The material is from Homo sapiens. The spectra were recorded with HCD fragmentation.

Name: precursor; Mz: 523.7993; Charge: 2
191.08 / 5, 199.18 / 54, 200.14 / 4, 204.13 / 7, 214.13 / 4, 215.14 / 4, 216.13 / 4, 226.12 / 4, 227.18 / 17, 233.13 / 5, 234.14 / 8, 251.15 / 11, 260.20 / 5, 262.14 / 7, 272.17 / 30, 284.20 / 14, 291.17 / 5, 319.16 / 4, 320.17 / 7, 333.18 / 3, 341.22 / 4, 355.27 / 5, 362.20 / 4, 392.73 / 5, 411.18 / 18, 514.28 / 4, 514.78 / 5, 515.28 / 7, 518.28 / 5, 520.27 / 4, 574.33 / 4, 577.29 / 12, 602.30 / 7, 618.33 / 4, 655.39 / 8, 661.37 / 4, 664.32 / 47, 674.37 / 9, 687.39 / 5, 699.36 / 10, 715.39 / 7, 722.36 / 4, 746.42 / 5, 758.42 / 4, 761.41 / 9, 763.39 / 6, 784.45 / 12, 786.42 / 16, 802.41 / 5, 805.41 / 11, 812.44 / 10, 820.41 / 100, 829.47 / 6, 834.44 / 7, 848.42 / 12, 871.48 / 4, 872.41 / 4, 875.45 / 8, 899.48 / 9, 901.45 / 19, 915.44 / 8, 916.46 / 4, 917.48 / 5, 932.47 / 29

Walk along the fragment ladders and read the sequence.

Since the precursor at m/z 523.7993 has charge 2+, its neutral mass is 1045.584 Da.

y fragments, read from the C-terminus, starting with one water and one proton (19.018):
y2 204.13: +185.11 = a gap that fits G + K (order open)
y3 291.17: +87.04 = S
y4 362.20: +71.03 = A
y6 520.27: +158.07 = a gap that fits A + S, or G + T (order open)
y7 577.29: +57.02 = G
y8 664.32: +87.03 = S
y9 763.39: +99.07 = V
y10 820.41: +57.02 = G
Difference between MH+ and the last y ion: 226.18 = a gap consistent with L/I + L/I

From the N-terminus, the b series, with one proton (1.007) as its origin:
b2 227.18: +226.17 = a gap consistent with L/I + L/I
b3 284.20: +57.02 = G

That gives [226.17 Da]GVSG[158.07 Da]AS[185.11 Da]; these steps do not settle the rest.

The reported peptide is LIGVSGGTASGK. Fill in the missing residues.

226.17 = LI (calculated 226.168)
158.07 = GT (calculated 158.069)
185.11 = GK (calculated 185.116)
The whole peptide comes to 1045.577 Da, against 1045.584 measured.

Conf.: firm, 99%
Peak annotations: {"820.41": "y10", "199.18": "a2", "664.32": "y8", "227.18": "b2", "284.20": "b3", "577.29": "y7", "515.28": "precursor-NH3²⁺", "204.13": "y2", "763.39": "y9", "291.17": "y3", "802.41": "y10-H2O", "520.27": "y6", "362.20": "y4"}